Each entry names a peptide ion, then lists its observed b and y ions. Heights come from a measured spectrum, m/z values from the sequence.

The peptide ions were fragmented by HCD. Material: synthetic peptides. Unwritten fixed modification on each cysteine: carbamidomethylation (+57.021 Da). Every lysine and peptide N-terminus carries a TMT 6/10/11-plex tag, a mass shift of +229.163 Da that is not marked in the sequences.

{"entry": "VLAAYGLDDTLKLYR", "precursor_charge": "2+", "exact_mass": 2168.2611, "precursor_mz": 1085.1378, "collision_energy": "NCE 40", "mzs": [175.12,329.24,338.18,442.32,451.27,513.36,584.40,747.46,804.48,808.52,860.01,921.61,1022.66,1032.59,1137.68,1147.62,1248.67,1365.79,1422.82,1585.88,1656.92,1727.95,1841.04], "intensities": [0.24,1.00,0.07,0.75,0.07,0.72,0.39,0.14,0.11,0.08,0.07,0.07,0.61,0.09,0.47,0.08,0.06,0.05,0.16,0.10,0.11,0.14,0.07], "assignment": ["y(1)","b(1)","y(2)","b(2)","y(3)","b(3)","b(4)","b(5)","b(6)","y(4)","b(12)^2","y(5)","y(6)","b(8)","y(7)","b(9)","b(10)","y(9)","y(10)","y(11)","y(12)","y(13)","y(14)"]}

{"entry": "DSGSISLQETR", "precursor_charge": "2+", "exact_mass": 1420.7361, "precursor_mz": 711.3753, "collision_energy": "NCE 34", "mzs": [175.12,276.17,345.20,405.21,432.23,489.25,533.27,576.28,646.35,689.37,733.38,776.40,846.47,889.48,933.50,990.52,1017.54,1077.55,1146.58,1247.63], "intensities": [0.37,1.00,0.41,0.03,0.11,0.06,0.02,0.16,0.06,0.56,0.12,0.30,0.05,0.20,0.05,0.12,0.19,0.33,0.35,0.09], "assignment": ["y(1)","y(2)","b(1)","y(3)","b(2)","b(3)","y(4)","b(4)","y(5)","b(5)","y(6)","b(6)","y(7)","b(7)","y(8)","y(9)","b(8)","y(10)","b(9)","b(10)"]}

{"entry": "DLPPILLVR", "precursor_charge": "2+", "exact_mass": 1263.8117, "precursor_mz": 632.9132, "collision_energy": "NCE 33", "mzs": [175.12,274.19,345.20,387.27,404.28,458.28,500.36,555.33,652.39,710.49,765.47,807.55,878.55,920.63,991.64,1090.71], "intensities": [0.56,0.04,0.79,0.02,0.03,0.70,0.04,0.11,0.01,0.14,0.48,1.00,0.46,0.69,0.26,0.15], "assignment": ["y(1)","y(2)","b(1)","y(3)","y(7)^2","b(2)","y(4)","b(3)","b(4)","y(6)","b(5)","y(7)","b(6)","y(8)","b(7)","b(8)"]}

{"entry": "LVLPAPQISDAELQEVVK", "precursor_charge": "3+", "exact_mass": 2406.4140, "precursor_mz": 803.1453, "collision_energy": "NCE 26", "mzs": [376.28,442.32,475.34,555.41,574.41,703.46,723.50,831.51,842.97,944.60,948.61,1061.69,1073.64,1263.75,1334.79,1463.83,1576.91], "intensities": [0.78,0.09,1.00,0.39,0.52,0.52,0.91,0.52,0.09,0.22,0.22,0.35,0.09,0.04,0.09,0.17,0.13], "assignment": ["y(1)","b(2)","y(2)","b(3)","y(3)","y(4)","b(5)","y(5)","y(13)^2","y(6)","b(7)","b(8)","y(7)","b(10)","b(11)","b(12)","b(13)"]}

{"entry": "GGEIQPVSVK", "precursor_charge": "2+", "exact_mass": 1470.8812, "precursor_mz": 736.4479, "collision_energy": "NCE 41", "mzs": [287.19,344.21,376.28,473.26,475.34,562.38,586.34,661.44,714.40,758.50,811.45,886.56,910.52,997.55,999.64,1096.62,1185.70], "intensities": [0.10,0.09,0.55,1.00,0.20,0.50,0.53,0.09,0.87,0.77,0.09,0.07,0.15,0.11,0.05,0.04,0.01], "assignment": ["b(1)","b(2)","y(1)","b(3)","y(2)","y(3)","b(4)","y(4)","b(5)","y(5)","b(6)","y(6)","b(7)","b(8)","y(7)","b(9)","y(9)"]}

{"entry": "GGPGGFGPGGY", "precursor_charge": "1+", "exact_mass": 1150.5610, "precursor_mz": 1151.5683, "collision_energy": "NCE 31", "mzs": [287.19,344.21,393.18,450.20,498.29,555.31,702.38,759.40,808.36,865.38,913.47,970.49], "intensities": [0.09,0.33,0.29,0.17,0.31,0.59,1.00,0.99,0.31,0.28,0.23,0.22], "assignment": ["b(1)","b(2)","y(4)","y(5)","b(4)","b(5)","b(6)","b(7)","y(9)","y(10)","b(9)","b(10)"]}

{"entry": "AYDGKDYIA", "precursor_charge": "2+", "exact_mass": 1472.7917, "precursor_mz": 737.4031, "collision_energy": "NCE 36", "mzs": [301.21,464.27,497.29,554.81,579.30,636.34,692.88,895.51,1010.54,1173.60], "intensities": [0.23,0.08,0.06,1.00,0.43,0.35,0.17,0.17,0.03,0.06], "assignment": ["b(1)","b(2)","b(5)^2","b(6)^2","b(3)","b(7)^2","b(8)^2","y(6)","y(7)","y(8)"]}